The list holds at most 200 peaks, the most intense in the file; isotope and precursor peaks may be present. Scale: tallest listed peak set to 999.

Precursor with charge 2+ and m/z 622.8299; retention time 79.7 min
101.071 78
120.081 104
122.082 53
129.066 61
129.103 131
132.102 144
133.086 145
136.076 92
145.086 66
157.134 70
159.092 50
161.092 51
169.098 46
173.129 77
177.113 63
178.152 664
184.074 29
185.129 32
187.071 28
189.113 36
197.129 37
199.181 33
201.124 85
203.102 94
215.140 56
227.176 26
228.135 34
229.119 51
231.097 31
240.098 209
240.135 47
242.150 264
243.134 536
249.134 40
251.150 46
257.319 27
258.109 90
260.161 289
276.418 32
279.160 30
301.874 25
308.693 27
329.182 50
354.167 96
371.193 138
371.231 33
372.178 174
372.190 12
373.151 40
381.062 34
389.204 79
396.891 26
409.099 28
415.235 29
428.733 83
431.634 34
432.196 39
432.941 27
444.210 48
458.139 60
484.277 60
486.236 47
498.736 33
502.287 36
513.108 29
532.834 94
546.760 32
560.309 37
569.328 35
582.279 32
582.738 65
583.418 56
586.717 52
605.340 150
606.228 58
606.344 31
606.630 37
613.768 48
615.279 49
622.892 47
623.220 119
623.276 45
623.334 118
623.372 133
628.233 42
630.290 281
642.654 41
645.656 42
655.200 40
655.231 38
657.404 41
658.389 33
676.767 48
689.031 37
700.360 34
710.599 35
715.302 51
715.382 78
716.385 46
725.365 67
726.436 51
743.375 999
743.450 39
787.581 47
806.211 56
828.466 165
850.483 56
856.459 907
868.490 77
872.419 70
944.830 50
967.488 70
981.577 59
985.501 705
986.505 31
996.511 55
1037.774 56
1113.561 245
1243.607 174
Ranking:
1. KEADWILEQL (99%)
Mods: none; Calculated mass: 1243.6449 Da; Explained intensity: 54%; Cleavages seen: 7 of 9; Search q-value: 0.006; Source protein: Alpha-ketoglutarate-dependent dioxygenase alkB homolog 3 (ALKBH3, Q96Q83); Position in protein: 100-109; Residues the ladder does not order: K1-A3
Identified fragments: 101.071 Imm-Q, 132.102 y1, 159.092 Imm-W, 187.071 int. AD, 199.181 int. IL-CO, 227.176 int. IL, 240.098 int. EQ-H2O, 240.135 b2-H2O, 242.150 y2-H2O, 243.134 y2-NH3, 258.109 int. EQ, 260.161 y2, 329.182 b3, 371.193 y3-H2O, 372.178 y3-NH3, 372.190 b6++, 373.151 int. ADW, 389.204 y3, 428.733 b7++, 444.210 b4, 484.277 y4-H2O, 486.236 int. ADWI, 502.287 y4, 630.290 b5, 715.382 a6, 716.385 a6 13C, 725.365 b6-H2O, 743.375 b6, 828.466 a7, 856.459 b7, 967.488 b8-H2O, 985.501 b8, 986.505 b8 13C, 1113.561 b9

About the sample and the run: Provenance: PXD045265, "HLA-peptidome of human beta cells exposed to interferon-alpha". Species sampled: Homo sapiens. Experimental condition: strain: ECN90 beta-cell line; material: pancreatic beta cells; treatment: interferon-alpha; fraction: even HPLC fractions pool. Sample preparation did not include digestion with a protease. The mass spectrometer was Q Exactive HF.